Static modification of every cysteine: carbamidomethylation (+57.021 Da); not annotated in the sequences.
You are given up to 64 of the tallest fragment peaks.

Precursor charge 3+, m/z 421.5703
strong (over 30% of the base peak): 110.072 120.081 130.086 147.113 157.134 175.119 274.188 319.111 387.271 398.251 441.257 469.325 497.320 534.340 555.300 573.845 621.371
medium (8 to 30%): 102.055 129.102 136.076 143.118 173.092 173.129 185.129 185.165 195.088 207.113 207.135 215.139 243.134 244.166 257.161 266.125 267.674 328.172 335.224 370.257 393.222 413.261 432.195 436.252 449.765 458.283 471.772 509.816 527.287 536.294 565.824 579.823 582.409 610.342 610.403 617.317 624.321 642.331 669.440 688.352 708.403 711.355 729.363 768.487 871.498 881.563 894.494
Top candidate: NRGLNSSFIVR 0.99
PTMs: none
Chemical formula: C54H91N19O16
Precursor mass error: -0.0 ppm
Bond coverage: 8 of 10
Protein match: Large ribosomal subunit protein bL19 (rplS, Q0KD78)
Location: 56-66
Observed mass: 1261.689 Da
Assigned peaks: 120.081 imm. F, 175.119 y1, 257.161 y2-NH3, 267.674 y4++, 274.188 y2, 328.172 b3, 387.271 y3, 413.261 a4, 441.257 b4, 534.340 y4, 555.300 b5, 565.824 y10-H2O++, 621.371 y5, 624.321 b6-H2O, 642.331 b6, 708.403 y6, 711.355 b7-H2O, 729.363 b7
Probable second peptide in the scan: RLGAVIEASDVRPAVK (4+, m/z 421.00): 147.113 y1, 398.251 b4, 497.320 b5, 610.403 b6, 669.440 y6, 871.498 y8

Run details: The biological material was derived from Cupriavidus necator H16. Conditions of this sample: strain: H16 (DSM 428); genome: GCA_000009285.2; material: whole cells; setting: chemostat steady state; medium: minimal medium, ammonium limitation (fructose carbon source); dilution rate: 0.20 per hour. The proteins were cleaved with trypsin. Note that the data were acquired on Q Exactive HF with HCD fragmentation.